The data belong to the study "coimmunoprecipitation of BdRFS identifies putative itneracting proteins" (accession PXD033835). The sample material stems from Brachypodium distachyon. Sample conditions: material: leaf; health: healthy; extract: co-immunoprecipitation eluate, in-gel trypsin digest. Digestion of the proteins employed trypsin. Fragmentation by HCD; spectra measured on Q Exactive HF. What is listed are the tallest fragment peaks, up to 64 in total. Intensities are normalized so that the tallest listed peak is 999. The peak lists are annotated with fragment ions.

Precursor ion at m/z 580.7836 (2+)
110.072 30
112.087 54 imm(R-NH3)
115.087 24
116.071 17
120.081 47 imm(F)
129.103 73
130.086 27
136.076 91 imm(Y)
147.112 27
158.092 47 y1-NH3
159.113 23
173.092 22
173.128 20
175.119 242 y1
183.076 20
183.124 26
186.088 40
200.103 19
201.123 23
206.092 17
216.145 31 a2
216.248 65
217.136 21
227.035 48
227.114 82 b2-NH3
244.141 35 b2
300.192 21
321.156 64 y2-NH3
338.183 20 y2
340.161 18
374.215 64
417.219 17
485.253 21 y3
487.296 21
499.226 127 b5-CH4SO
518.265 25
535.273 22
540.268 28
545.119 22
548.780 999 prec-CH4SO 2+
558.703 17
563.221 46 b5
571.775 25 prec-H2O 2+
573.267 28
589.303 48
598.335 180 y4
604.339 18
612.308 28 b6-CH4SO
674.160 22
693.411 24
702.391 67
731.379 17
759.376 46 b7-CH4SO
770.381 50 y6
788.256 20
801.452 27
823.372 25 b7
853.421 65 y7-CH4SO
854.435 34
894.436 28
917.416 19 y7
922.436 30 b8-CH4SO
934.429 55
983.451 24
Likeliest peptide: SRM(+15.99)GDLFYR (0.99)
Modifications: oxidation on M3
Elemental formula: C50H77N15O15S
Calculated mass: 1159.5444 Da
Precursor error: +7.1 ppm
Matched intensity: 66%
Protein: V-type proton ATPase catalytic subunit A (LOC100842214, I1GVU2)
Protein positions: 574-582
Precursor neutral mass: 1159.553 Da